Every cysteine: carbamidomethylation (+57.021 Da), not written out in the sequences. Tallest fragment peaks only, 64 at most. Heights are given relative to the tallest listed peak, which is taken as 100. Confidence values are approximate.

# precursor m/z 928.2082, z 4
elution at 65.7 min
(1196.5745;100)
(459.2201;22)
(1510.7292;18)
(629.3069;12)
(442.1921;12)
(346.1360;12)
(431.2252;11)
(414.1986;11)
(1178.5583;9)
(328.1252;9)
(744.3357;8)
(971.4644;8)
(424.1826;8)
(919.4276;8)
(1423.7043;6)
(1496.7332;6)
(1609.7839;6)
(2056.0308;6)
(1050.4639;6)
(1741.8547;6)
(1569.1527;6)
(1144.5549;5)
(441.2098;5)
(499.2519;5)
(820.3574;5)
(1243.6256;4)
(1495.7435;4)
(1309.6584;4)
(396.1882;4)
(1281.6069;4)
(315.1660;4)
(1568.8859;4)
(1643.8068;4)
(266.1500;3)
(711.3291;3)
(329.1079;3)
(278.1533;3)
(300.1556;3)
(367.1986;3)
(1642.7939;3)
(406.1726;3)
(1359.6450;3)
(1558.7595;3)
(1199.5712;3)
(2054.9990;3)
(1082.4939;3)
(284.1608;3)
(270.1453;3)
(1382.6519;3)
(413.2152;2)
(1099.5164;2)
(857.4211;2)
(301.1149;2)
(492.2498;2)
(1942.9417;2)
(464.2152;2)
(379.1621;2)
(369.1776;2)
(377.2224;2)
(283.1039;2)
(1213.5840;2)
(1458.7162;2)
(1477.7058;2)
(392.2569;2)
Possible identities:
  SGSNLPSVTNPDGLREDTIFVSNLPQNIDHDVMK - 0.90
Elemental formula: C158H253N45O56S | Error: -0.4 ppm | Intensity explained: 65% | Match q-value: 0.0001 | From protein: Fusion; RNA binding protein, putative (G4LVS7) | Protein positions: 202-235 | Precursor neutral mass: 3708.804 Da | Order taken from the database: S1-N4, P6-R15, E16-V21, M33-K34
Fragment assignments:
(1196.5745;100) [y10]
(459.2201;22) [b5]
(1510.7292;18) [y13]
(629.3069;12) [y5]
(442.1921;12) [b5-NH3]
(346.1360;12) [b4]
(431.2252;11) [a5]
(414.1986;11) [unassigned]
(1178.5583;9) [y10-H2O]
(328.1252;9) [b4-H2O]
(744.3357;8) [y6]
(971.4644;8) [y8]
(424.1826;8) [unassigned]
(919.4276;8) [unassigned]
(1423.7043;6) [y12]
(1496.7332;6) [unassigned]
(1609.7839;6) [unassigned]
(2056.0308;6) [unassigned]
(1050.4639;6) [unassigned]
(1741.8547;6) [unassigned]
(1569.1527;6) [unassigned]
(1144.5549;5) [unassigned]
(441.2098;5) [b5-H2O]
(499.2519;5) [int PSVTN]
(820.3574;5) [unassigned]
(1243.6256;4) [unassigned]
(1495.7435;4) [b15]
(1309.6584;4) [y11]
(396.1882;4) [unassigned]
(1281.6069;4) [unassigned]
(315.1660;4) [int SNL]
(1568.8859;4) [unassigned]
(1643.8068;4) [unassigned]
(266.1500;3) [int PSV-H2O]
(711.3291;3) [unassigned]
(329.1079;3) [b4-NH3]
(278.1533;3) [y2]
(300.1556;3) [unassigned]
(367.1986;3) [unassigned]
(1642.7939;3) [unassigned]
(406.1726;3) [unassigned]
(1359.6450;3) [unassigned]
(1558.7595;3) [unassigned]
(1199.5712;3) [unassigned]
(2054.9990;3) [unassigned]
(1082.4939;3) [y9-NH3]
(284.1608;3) [int PSV]
(270.1453;3) [unassigned]
(1382.6519;3) [unassigned]
(413.2152;2) [unassigned]
(1099.5164;2) [y9]
(857.4211;2) [y7]
(301.1149;2) [unassigned]
(492.2498;2) [y4]
(1942.9417;2) [unassigned]
(464.2152;2) [unassigned]
(379.1621;2) [unassigned]
(369.1776;2) [unassigned]
(377.2224;2) [y3]
(283.1039;2) [unassigned]
(1213.5840;2) [unassigned]
(1458.7162;2) [unassigned]
(1477.7058;2) [unassigned]
(392.2569;2) [unassigned]

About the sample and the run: Sample species: Schistosoma mansoni. The sample: material: esophageal fragment; time: adult, 45 days after mouse infection. The digest was prepared with trypsin.